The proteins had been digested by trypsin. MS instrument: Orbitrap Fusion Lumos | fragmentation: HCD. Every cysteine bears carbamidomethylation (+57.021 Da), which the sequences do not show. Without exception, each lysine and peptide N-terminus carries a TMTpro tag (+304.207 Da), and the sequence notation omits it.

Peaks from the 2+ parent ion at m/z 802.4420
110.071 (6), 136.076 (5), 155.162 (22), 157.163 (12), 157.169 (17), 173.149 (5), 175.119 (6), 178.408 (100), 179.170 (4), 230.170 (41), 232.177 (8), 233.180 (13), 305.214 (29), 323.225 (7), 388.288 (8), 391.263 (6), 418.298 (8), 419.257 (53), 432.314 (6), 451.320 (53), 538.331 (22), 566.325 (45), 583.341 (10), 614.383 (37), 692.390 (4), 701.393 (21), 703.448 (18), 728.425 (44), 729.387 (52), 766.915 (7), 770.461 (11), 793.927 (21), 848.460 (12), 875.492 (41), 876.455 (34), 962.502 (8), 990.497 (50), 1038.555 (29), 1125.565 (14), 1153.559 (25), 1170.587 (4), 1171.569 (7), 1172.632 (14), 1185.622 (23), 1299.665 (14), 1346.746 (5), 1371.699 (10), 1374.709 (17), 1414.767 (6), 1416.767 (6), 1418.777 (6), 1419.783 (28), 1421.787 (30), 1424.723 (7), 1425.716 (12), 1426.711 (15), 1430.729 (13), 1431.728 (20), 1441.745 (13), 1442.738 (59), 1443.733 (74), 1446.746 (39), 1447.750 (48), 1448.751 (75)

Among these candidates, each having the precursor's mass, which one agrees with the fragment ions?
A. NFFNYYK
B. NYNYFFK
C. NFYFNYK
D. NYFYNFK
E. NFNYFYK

C. How many b and y ions does each candidate match? 8 for A, 4 for B, 12 for C, 6 for D and 8 for E.

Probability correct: 99%
Ions assigned: 136.076 Y immonium; 305.214 intact tag; 391.263 a1; 419.257 b1; 451.320 y1; 538.331 a2; 566.325 b2; 614.383 y2; 701.393 a3; 728.425 y3; 729.387 b3; 793.927 precursor-NH3(2+); 848.460 a4; 875.492 y4; 876.455 b4; 962.502 a5; 990.497 b5; 1038.555 y5; 1125.565 a6; 1153.559 b6; 1185.622 y6